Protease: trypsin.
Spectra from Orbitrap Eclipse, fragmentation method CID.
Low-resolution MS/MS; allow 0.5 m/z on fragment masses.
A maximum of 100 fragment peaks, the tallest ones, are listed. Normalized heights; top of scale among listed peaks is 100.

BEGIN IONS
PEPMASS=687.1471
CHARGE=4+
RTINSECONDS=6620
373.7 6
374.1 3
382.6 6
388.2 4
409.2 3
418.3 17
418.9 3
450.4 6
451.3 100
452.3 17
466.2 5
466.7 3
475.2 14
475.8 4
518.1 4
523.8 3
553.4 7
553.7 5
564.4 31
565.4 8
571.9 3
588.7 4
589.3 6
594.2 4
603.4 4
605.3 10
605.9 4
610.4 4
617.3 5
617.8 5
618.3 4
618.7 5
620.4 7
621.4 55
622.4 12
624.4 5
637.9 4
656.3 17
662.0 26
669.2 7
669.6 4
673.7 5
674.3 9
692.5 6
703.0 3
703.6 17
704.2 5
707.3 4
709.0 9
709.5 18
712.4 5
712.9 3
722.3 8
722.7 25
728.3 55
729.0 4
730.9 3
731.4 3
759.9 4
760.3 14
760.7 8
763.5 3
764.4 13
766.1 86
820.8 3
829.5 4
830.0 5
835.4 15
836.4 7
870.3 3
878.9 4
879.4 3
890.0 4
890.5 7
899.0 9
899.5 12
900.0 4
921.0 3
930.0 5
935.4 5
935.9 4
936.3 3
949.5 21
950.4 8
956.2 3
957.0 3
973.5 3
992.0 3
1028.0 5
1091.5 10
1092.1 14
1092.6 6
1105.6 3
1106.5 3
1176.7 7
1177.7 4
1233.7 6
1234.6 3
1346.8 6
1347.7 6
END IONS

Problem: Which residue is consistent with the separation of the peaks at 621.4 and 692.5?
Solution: That is a gap of 71.1, so it matches alanine (A) (residue mass 71.0).

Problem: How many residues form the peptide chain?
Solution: Number of residues: 21.

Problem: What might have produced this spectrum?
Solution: [TMTpro]-SIDSGANPYLTYAVLLAAGLK[TMTpro] [very high]

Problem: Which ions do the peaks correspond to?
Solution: 451.3 -> y1, 621.4 -> y3, 564.4 -> y2, 662.0 -> y10²⁺ or b10²⁺, 949.5 -> b7, 418.3 -> b6²⁺, 452.3 -> y1 13C, 703.6 -> b11-H2O²⁺ or y11-H2O²⁺, 835.4 -> b6, 1092.1 -> b19²⁺, 475.2 -> b7²⁺, 764.4 -> b5, 899.5 -> y14²⁺, 622.4 -> y3 13C, 605.3 -> b9²⁺, 950.4 -> b7 13C, 565.4 -> y2 13C, 620.4 -> b3, 836.4 -> b6 13C, 692.5 -> y4, 707.3 -> b4, 763.5 -> y5, 956.2 -> y15²⁺

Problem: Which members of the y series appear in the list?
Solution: y1, y2, y3, y4, y5, y14 and y15.

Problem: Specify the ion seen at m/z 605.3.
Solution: Assignment for m/z 605.3: b9²⁺, i.e. the first 9 residues (SIDSGANPY), charge 2+.

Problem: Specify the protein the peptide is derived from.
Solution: Glutamine synthetase type I (KY5_2234c, A0A291Q6M2), residues 392 to 412.

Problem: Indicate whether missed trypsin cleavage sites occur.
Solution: Count: 0.